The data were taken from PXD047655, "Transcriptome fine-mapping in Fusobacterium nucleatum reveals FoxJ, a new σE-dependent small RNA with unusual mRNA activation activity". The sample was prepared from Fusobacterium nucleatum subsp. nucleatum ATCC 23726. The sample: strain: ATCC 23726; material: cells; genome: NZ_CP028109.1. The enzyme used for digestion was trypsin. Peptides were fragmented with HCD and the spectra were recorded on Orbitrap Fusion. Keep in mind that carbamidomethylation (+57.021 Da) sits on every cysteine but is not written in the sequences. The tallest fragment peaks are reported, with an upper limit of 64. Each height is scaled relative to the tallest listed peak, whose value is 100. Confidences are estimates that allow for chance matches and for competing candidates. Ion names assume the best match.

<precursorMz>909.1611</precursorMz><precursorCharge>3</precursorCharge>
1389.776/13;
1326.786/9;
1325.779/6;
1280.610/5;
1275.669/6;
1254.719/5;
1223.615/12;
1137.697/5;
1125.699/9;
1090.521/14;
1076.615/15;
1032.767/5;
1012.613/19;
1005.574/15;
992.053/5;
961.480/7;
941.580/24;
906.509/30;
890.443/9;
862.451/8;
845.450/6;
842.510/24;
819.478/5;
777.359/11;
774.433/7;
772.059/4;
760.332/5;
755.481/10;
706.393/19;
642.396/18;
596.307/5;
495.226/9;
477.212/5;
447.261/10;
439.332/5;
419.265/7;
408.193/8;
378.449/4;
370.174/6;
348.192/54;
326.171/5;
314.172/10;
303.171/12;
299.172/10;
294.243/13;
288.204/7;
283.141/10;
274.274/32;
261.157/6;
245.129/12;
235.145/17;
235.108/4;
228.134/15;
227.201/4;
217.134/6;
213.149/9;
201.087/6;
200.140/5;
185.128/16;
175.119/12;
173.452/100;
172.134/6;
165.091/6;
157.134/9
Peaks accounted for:
348.192 b3
906.509 y8
941.580 y9-CH4SO
842.510 y8-CH4SO
1012.613 y10-CH4SO
706.393 y6
642.396 y6-CH4SO
185.128 b2
1076.615 y10
1005.574 y9
1389.776 y13
175.119 y1
1223.615 b11
299.172 internal NAI
283.141 internal PNA
755.481 y7-CH4SO
314.172 internal IAE
447.261 b4
157.134 a2
1125.699 y11-CH4SO
1326.786 y13-CH4SO M+1
495.226 internal PFYS
408.193 internal PFY
419.265 a4
288.204 y2
1325.779 y13-CH4SO
370.174 internal SPNA
819.478 y7
596.307 internal PNAIAE
First choice: LAYVPFYSPNAIAELAVSLAM[Oxidation]SLLR
Probability correct: 0.99
Not ruled out: none
Mods: oxidation on M21
Precursor mass error: +2.0 ppm
Bonds covered: 12 of 24
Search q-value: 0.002
Protein's organism: Fusobacterium nucleatum
Stretches of unproven order: L1-A2, P5-A11, A13-L15, A20-L23